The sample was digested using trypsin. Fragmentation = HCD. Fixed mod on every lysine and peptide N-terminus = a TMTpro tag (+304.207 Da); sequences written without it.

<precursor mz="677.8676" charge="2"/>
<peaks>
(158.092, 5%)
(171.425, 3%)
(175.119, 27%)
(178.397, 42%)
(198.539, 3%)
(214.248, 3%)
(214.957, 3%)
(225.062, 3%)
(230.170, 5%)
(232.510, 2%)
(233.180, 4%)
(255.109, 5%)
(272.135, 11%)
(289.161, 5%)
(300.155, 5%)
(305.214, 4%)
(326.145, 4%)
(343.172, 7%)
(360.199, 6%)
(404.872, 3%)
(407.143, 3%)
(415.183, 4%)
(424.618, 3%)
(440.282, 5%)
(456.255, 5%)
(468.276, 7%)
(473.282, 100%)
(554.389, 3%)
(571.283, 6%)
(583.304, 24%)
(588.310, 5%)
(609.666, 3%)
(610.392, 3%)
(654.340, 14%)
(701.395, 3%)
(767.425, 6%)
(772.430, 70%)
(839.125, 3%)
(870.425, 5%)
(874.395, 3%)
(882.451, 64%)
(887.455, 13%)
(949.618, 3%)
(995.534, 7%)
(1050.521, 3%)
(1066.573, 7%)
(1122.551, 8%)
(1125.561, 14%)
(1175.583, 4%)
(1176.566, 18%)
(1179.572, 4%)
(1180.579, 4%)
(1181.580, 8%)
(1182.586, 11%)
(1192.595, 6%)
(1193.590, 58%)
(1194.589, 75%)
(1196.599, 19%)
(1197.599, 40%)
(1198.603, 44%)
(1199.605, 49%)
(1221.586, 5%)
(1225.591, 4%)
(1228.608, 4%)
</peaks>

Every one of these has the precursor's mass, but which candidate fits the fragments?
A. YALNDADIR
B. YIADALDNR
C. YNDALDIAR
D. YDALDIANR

Best fit: D

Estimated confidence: very high, 99%
Annotated peaks: {"158.092": "y1-NH3", "175.119": "y1", "272.135": "y2-NH3", "289.161": "y2", "300.155": "int(DAL)", "305.214": "cleaved tag", "343.172": "y3-NH3", "360.199": "y3", "415.183": "int(DALD)", "440.282": "a1", "456.255": "y4-NH3", "468.276": "b1", "473.282": "y4", "571.283": "y5-NH3", "583.304": "b2", "588.310": "y5", "654.340": "b3", "701.395": "y6", "767.425": "b4", "772.430": "y7", "870.425": "y8-NH3", "882.451": "b5", "887.455": "y8", "995.534": "b6", "1066.573": "b7"}